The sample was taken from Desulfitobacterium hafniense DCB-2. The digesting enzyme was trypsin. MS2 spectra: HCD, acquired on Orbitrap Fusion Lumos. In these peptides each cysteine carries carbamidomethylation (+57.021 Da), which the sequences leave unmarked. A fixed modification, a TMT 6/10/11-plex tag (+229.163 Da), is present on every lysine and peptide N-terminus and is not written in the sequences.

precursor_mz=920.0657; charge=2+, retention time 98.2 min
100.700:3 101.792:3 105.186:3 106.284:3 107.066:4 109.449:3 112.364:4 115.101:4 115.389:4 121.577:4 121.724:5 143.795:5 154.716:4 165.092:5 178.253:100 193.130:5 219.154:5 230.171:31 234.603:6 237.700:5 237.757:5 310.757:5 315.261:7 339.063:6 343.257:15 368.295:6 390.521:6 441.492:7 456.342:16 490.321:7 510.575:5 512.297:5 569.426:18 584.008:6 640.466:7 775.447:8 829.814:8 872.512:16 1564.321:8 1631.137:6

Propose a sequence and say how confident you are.
#1 LLLAGGVNPGEVNK	confident

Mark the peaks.
490.321 (y2), 775.447 (y5), 872.512 (y6), 343.257 (b1), 456.342 (b2), 569.426 (b3), 640.466 (b4), 315.261 (a1), 230.171 (intact tag)